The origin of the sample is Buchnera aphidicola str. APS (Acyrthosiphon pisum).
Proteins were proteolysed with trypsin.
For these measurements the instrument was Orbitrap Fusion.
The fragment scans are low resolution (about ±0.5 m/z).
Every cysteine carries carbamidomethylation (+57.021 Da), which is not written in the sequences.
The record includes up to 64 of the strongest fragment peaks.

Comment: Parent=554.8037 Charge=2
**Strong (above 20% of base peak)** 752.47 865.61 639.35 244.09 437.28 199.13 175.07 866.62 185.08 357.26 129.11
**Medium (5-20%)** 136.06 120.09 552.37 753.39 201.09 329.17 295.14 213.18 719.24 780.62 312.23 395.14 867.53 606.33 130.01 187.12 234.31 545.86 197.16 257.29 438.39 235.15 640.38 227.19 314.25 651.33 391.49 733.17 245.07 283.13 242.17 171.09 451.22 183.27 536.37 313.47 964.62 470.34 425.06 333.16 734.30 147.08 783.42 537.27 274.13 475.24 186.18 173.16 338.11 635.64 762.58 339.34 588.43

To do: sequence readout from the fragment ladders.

Neutral precursor mass: 1107.593 Da, from m/z 554.8037 at charge 2+.

y series, C-terminal end first, starting from the mass of water plus a proton (19.018):
y1 175.07: +156.05 = R
y2 274.13: +99.06 = V
y3 437.28: +163.15 = Y
y4 552.37: +115.09 = D
y5 639.35: +86.98 = S
y6 752.47: +113.12 = L/I
y7 865.61: +113.14 = L/I
y8 964.62: +99.01 = V
Interval from the last y ion to the full peptide (MH+): 143.98 = a gap consistent with G + S

The b ions, taken from the N-terminus, build up from a proton (1.007):
b(n) 244.09: +243.08 = a gap consistent with D + K/Q, or E + N, or G + W, or R + S
b(n) 357.26: +113.17 = L/I
b(n) 470.34: +113.08 = L/I

Together the steps give <143.98>VLLSDYVR, with each open stretch written as its mass. L = Leu or Ile.

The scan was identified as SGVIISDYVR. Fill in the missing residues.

143.98 = SG (calculated 144.053)
The peptide's calculated mass is 1107.592 Da.

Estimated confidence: secure
Fragment ions:
752.47  y6
865.61  y7
639.35  y5
244.09  b3
437.28  y3
175.07  y1
866.62  y7 13C
357.26  b4
136.06  immonium Y
552.37  y4
753.39  y6 13C
329.17  a4
545.86  precursor-H2O++
257.29  y2-NH3
438.39  y3 13C
640.38  y5 13C
964.62  y8
470.34  b5
274.13  y2